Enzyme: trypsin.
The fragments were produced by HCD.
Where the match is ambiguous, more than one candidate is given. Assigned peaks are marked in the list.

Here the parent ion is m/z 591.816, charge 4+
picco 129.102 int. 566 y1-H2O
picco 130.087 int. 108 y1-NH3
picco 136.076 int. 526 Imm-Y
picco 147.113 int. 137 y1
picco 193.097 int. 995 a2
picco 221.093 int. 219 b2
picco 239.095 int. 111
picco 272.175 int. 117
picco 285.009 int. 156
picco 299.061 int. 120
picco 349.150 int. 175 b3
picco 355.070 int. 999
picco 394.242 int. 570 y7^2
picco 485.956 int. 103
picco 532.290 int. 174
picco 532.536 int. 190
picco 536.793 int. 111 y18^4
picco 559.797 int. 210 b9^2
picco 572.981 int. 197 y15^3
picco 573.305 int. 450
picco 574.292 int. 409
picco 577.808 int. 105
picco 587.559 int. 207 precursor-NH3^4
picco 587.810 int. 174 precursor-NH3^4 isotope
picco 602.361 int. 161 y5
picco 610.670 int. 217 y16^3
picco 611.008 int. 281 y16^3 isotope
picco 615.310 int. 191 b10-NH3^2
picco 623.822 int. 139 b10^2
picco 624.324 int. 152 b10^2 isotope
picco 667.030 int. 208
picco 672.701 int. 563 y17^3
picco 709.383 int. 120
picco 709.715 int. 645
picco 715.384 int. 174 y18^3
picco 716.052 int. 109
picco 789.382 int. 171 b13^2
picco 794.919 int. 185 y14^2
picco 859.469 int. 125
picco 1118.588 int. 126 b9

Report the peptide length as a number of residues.
The peptide has 20 residues.

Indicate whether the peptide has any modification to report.
No, there is none to report.

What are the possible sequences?
GYQWLKDKVQSEDGKKQQAK
Assignment confidence: very strong, 99%